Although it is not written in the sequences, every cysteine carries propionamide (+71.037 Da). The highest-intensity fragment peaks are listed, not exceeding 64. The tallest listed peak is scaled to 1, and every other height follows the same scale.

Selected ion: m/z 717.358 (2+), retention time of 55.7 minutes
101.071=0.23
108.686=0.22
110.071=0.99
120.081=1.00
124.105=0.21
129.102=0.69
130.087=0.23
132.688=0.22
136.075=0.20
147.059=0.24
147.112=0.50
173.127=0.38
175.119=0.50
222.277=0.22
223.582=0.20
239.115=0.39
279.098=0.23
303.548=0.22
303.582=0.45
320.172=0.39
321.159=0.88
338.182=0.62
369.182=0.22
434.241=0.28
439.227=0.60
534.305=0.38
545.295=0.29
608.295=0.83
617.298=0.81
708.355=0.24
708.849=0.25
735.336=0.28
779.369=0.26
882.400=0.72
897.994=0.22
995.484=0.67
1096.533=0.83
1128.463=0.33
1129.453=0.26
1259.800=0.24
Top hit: SLHTLFGDELCK
Posterior probability: 99%
Formula: C63H100N16O20S
Calculated monoisotopic mass: 1432.7021 Da
Matched intensity: 71%
Bond coverage: 8 of 11
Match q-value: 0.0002
Residues whose order the peaks leave open: S1-L2, G7-E9
Annotation:
mz,ion
110.071,imm(H)
120.081,imm(F)
129.102,y1-18
130.087,y1-17
147.112,y1
173.127,a2
239.115,internal-HT
320.172,b3-18
321.159,y2
338.182,b3
434.241,y3
439.227,b4
534.305,b5-18
608.295,y10-18^2+
617.298,y10^2+
708.355,prec-18^2+
708.849,prec-17^2+
735.336,y6
882.400,y7
995.484,y8
1096.533,y9

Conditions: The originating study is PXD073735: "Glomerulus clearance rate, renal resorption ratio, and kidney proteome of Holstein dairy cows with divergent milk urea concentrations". Organism of origin: Bos taurus. Recorded for this sample: strain: German Holstein; material: kidney cortex and medulla; medium: total mixed ration, 15% crude protein. Cleaved with trypsin. The data come from Q Exactive HF.